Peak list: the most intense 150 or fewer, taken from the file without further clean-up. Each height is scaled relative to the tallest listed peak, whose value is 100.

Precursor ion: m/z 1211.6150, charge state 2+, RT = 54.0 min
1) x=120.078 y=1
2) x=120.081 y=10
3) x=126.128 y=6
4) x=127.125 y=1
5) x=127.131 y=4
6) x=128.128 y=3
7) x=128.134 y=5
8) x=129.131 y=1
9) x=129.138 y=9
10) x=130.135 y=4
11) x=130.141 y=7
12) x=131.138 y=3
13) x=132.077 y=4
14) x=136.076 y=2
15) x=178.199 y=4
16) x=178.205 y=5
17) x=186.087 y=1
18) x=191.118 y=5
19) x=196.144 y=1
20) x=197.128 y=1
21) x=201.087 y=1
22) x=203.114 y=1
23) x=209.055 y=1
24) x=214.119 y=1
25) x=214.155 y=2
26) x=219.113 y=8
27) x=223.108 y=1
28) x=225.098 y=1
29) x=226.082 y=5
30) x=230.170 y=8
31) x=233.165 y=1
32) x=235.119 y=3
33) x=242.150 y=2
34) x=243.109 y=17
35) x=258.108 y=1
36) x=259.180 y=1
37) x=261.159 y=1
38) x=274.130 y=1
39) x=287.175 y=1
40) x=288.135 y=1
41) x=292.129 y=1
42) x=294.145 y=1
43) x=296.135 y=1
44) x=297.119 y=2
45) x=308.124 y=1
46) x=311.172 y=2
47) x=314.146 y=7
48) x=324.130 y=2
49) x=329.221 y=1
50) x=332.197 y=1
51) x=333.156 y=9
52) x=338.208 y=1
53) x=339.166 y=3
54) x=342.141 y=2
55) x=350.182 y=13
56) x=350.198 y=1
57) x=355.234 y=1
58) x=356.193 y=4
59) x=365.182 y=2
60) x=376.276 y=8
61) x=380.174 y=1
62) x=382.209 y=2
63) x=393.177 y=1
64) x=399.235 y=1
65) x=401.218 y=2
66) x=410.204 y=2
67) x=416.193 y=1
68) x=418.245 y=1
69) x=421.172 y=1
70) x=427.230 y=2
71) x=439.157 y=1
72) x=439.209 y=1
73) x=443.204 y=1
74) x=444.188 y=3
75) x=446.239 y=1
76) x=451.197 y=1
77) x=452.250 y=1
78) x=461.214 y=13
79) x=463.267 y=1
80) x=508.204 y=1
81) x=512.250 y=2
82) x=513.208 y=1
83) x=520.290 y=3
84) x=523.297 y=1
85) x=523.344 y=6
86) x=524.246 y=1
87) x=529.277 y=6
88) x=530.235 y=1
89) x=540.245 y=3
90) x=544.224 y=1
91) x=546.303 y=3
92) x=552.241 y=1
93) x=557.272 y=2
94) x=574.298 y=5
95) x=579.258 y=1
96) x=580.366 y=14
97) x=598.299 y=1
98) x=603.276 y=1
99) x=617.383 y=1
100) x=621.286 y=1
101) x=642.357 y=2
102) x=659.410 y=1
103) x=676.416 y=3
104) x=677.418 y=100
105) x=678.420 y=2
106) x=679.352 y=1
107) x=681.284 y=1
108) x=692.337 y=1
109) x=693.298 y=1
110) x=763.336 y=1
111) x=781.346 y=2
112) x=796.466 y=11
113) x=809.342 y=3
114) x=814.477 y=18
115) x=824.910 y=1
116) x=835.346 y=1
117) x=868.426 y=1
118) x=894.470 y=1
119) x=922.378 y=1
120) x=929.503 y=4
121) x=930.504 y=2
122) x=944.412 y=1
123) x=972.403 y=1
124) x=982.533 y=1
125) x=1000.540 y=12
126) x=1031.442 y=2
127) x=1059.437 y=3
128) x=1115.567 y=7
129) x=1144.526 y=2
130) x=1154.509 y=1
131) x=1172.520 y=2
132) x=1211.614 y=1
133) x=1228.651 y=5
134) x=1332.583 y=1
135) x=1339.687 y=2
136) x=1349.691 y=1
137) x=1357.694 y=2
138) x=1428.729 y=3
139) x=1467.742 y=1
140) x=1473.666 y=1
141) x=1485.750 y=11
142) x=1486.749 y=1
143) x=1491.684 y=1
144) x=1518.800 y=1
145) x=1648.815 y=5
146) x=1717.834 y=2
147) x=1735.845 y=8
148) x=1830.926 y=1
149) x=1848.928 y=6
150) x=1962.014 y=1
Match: FANQILSYGAELDADHPGFK(tmt)
Estimated probability: 0.99
Mods: a TMT 6/10/11-plex tag on K20
Chemical formula: C108[13C]4H165N26[15N]O33
Calculated mass: 2421.2168 Da
Share of listed intensity explained: 73%
Species: Mus musculus
Observed mass: 2421.215 Da
Order not fixed by the main ion series: F1-A2
Peak assignments: 120.081 imm(F), 126.128 tag reporter, 127.125 tag reporter, 127.131 tag reporter, 128.128 tag reporter, 128.134 tag reporter, 129.131 tag reporter, 129.138 tag reporter, 130.135 tag reporter, 130.141 tag reporter, 131.138 tag reporter, 136.076 imm(Y), 186.087 int(AN), 191.118 a2, 201.087 int(AE), 214.155 int(QI-CO), 219.113 b2, 230.170 cleaved tag, 235.119 int(HP), 242.150 int(QI), 243.109 int(NQ), 258.108 int(GAE), 292.129 int(YGA), 308.124 int(SYG), 314.146 int(ANQ), 324.130 int(ADH), 333.156 b3, 355.234 int(QIL), 356.193 int(NQI), 376.276 y1, 421.172 int(YGAE), 427.230 int(ANQI), 439.157 int(DADH), 439.209 int(HPGF), 443.204 b4-H2O, 444.188 b4-NH3, 461.214 b4, 523.344 y2, 546.303 a5, 557.272 b5-NH3, 574.298 b5, 580.366 y3, 659.410 y4-H2O, 677.418 y4, 678.420 y4 isotope, 679.352 y10^2+, 814.477 y5, 824.910 y13^2+, 868.426 y14^2+, 929.503 y6, 930.504 y6 isotope, 982.533 y7-H2O, 1000.540 y7, 1115.567 y8, 1211.614 precursor^2+, 1228.651 y9, 1339.687 y10-H2O, 1357.694 y10, 1428.729 y11, 1467.742 y12-H2O, 1485.750 y12, 1486.749 y12 isotope, 1648.815 y13, 1717.834 y14-H2O, 1735.845 y14, 1830.926 y15-H2O, 1848.928 y15, 1962.014 y16

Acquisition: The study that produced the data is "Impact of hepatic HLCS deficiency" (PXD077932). The sample comes from Mus musculus. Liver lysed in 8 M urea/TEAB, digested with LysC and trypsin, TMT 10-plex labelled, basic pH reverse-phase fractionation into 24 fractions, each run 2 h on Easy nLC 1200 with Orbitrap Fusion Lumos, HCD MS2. The sample: run type: fraction series; material: liver; genotype: Hlcs floxed; time: 24 h fasted; tmt mix: eGFP-injected control and iCre-injected Hlcs liver knockout; fraction: 2. The proteins had been digested by trypsin. MS2 spectra: HCD, acquired on Orbitrap Fusion Lumos.